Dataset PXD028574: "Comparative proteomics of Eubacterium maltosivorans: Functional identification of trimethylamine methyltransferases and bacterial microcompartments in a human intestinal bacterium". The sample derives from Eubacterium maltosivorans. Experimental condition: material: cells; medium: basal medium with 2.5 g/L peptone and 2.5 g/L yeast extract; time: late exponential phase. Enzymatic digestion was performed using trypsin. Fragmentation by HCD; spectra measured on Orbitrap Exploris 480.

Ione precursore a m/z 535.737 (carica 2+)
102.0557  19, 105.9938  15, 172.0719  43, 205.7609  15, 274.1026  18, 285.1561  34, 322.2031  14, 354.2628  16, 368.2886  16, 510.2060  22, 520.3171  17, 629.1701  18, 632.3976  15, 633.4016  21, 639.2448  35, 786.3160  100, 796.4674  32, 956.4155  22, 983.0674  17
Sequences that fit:
  NGIFEEMCK (99%)
Calculated mass: 1069.4573 Da | Share of listed intensity explained: 56% | Backbone bonds with an ion: 5 of 8 | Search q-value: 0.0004 | Source protein: 5,10-methylenetetrahydrofolate reductase (CPZ25_011930, A0A4P9C970) | Protein positions: 123-131 | Taxon: Eubacterium maltosivorans
Fragment assignments:
786.3160: y6+
172.0719: b2+
639.2448: y5+
285.1561: b3+
510.2060: y4+
956.4155: y8+
102.0557: immonium E